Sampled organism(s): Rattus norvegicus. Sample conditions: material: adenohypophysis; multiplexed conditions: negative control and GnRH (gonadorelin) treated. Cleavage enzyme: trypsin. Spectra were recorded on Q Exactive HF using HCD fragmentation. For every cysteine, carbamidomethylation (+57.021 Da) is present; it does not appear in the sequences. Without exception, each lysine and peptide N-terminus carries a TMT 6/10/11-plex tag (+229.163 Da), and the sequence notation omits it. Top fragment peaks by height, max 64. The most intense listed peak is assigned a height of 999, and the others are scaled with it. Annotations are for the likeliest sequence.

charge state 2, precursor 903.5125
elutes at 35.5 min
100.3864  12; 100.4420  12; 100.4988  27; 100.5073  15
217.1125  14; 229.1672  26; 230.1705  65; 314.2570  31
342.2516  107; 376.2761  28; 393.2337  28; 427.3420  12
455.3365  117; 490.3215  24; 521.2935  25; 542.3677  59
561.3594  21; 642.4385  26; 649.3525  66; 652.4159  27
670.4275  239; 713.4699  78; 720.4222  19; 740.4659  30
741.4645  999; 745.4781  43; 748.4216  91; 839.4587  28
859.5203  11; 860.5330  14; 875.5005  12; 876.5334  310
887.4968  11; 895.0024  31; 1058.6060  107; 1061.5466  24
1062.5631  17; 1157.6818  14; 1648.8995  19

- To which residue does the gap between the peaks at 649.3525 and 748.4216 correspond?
  Gap of 99.0691 observed, consistent with residue mass 99.0684 for valine (V).

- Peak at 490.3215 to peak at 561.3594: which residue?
  The difference is 71.0379, which corresponds to alanine (A), residue mass 71.0371.

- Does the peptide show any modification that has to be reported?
  No modifications to list.

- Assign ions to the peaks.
  * 230.1705 = tag ion
* 376.2761 = y_1
* 393.2337 = b_1
* 490.3215 = y_2
* 521.2935 = b_2
* 561.3594 = y_3
* 649.3525 = b_3
* 720.4222 = a_4
* 745.4781 = y_5
* 748.4216 = b_4
* 895.0024 = precursor-NH3^2
* 1058.6060 = y_8
* 1061.5466 = b_7
* 1157.6818 = y_9

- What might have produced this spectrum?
    YQQVPTDALANK [very high, 99%]